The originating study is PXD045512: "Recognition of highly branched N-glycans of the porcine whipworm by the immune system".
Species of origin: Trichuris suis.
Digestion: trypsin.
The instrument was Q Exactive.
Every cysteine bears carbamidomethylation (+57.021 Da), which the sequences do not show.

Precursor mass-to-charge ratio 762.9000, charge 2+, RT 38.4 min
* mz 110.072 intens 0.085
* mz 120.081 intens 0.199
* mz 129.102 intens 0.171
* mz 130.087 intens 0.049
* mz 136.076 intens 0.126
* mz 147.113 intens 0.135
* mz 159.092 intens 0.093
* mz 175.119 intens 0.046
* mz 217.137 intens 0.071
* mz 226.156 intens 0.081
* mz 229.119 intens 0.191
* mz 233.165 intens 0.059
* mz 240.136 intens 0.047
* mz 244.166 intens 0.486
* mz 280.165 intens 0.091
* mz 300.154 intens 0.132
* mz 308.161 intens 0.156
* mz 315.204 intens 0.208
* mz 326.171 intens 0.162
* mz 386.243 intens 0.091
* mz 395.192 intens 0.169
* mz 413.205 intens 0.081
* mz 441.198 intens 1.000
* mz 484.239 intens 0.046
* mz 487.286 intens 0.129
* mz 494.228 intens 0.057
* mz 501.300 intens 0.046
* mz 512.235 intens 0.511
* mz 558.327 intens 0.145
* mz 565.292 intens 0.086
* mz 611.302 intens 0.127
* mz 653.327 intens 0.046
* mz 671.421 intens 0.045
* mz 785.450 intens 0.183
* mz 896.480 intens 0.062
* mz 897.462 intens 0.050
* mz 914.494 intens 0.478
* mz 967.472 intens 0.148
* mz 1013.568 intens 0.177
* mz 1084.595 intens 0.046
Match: [Gln->pyro-Glu]-QTLDAVENLATAAPK [very high, 99%]
Elemental formula: C66H109N17O24
Precursor error: +1.5 ppm
Explained intensity: 82%
From protein: FAS1 domain-containing protein (M513_02643, A0A085NNM4)
Peak identities: 129.102 y1-H2O, 130.087 y1-NH3, 147.113 y1, 226.156 y2-H2O, 229.119 LD internal, 240.136 AAP internal, 244.166 y2, 300.154 LDA internal, 308.161 b3-H2O, 315.204 y3, 326.171 b3, 386.243 y4, 413.205 a4, 441.198 b4, 484.239 a5, 487.286 y5, 494.228 b5-H2O, 512.235 b5, 558.327 y6, 611.302 b6, 785.450 y8, 896.480 y9-H2O, 897.462 y9-NH3, 914.494 y9, 967.472 b9, 1013.568 y10, 1084.595 y11